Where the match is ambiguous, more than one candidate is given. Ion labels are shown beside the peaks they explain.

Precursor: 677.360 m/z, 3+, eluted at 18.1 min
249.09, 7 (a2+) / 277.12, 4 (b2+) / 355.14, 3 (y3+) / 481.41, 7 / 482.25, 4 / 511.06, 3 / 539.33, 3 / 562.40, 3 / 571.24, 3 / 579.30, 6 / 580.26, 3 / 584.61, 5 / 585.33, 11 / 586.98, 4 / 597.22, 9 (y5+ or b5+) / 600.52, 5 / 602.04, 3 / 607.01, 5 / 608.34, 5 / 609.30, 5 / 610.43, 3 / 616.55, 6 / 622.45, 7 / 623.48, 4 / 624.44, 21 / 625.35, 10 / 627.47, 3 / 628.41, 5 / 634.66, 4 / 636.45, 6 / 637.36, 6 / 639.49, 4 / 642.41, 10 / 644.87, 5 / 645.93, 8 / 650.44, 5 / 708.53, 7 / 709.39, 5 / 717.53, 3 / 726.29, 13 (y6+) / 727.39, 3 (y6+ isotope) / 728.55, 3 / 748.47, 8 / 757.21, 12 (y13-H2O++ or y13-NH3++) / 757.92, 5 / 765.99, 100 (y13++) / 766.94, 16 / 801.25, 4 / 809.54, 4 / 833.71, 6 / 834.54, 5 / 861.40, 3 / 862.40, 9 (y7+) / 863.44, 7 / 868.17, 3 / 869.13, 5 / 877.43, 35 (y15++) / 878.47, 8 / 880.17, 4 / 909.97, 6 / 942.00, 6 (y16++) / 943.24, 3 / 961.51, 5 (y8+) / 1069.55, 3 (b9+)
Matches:
1) FESK(+8.01)PQSQEVK(+8.01)ENQTVK(+8.01)	0.99
Modified residues: a heavy SILAC label on K4, a heavy SILAC label on K11 and a heavy SILAC label on K17 | Chemical formula: C68[13C]18H140N18[15N]6O31 | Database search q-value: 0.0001

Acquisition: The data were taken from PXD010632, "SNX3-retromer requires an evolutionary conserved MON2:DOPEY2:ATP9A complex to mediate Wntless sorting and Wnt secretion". Taxon: Homo sapiens. SILAC-labelled (light/medium/heavy) RPE-1 cells lysed in NP40 buffer; GFP nanotrap immunoisolation; pooled beads eluted in LDS buffer; SDS-PAGE separation; LC-MS/MS on LTQ Orbitrap Velos. Conditions of this sample: strain: RPE-1; material: cell lysate; extract: GFP nanotrap immunoprecipitation; silac channels: GFP (light), GFP-SNX3 (medium), GFP-SNX12 (heavy). Protein cleavage by trypsin. Which instrument and fragmentation? LTQ Orbitrap Velos and CID. Low-resolution MS/MS; allow 0.5 m/z on fragment masses.